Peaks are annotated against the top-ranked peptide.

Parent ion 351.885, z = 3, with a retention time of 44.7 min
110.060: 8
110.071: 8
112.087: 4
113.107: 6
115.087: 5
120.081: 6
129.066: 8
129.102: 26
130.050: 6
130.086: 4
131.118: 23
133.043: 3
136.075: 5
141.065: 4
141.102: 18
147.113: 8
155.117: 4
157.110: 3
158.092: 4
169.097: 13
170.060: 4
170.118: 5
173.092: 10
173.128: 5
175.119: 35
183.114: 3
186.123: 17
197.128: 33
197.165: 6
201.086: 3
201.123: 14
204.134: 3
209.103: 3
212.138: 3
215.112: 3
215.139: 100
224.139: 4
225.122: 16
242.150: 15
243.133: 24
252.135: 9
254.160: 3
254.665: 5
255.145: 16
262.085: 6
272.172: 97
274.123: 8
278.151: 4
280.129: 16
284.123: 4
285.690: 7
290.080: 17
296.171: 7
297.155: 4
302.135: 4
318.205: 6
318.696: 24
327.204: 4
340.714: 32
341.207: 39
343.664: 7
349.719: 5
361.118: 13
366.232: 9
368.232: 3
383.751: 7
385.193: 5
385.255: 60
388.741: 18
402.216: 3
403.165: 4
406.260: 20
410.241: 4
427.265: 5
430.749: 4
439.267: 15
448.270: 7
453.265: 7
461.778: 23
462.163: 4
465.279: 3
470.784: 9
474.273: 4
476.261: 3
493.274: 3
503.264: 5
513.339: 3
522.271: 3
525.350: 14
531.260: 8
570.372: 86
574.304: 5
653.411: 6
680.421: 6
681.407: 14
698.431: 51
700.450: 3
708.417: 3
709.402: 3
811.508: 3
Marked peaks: 175.119 y1 +R; 272.172 y2 +P; 385.255 y3 +L; 570.372 y4 +K(cam); 285.690 y4++; 698.431 y5 +Q; 349.719 y5++; 811.508 y6 +L; 406.260 y6++; 470.784 y7++ +E; 243.133 b2 +LE; 157.110 y1-H2O; 158.092 y1-NH3; 254.160 y2-H2O; 255.145 y2-NH3; 368.232 y3-NH3; 681.407 y5-NH3; 341.207 y5-NH3++; 461.778 y7-H2O++; 225.122 b2-H2O; 215.139 a2; 242.150 internal LQ; 427.265 internal LQK(cam); 112.087 imm R-NH3
Best match: LELQK(cam)LPR, highly likely, 90%
PTMs: carbamidomethylation on K5; Monoisotopic mass: 1052.6342 Da; Cleavages seen: 7 of 7; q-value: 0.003; Protein match: Small ribosomal subunit protein uS14 (rpsN, Q1LI50); Position in protein: 46-53; Order not shown by the fragments: none

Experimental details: Sample from Cupriavidus metallidurans CH34. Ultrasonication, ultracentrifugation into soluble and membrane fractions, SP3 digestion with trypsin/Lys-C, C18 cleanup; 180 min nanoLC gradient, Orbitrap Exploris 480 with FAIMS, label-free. Conditions of this sample: medium: Tris-buffered mineral salt medium with sodium gluconate. Protease used: trypsin. Which instrument and fragmentation? Orbitrap Exploris 480 and HCD.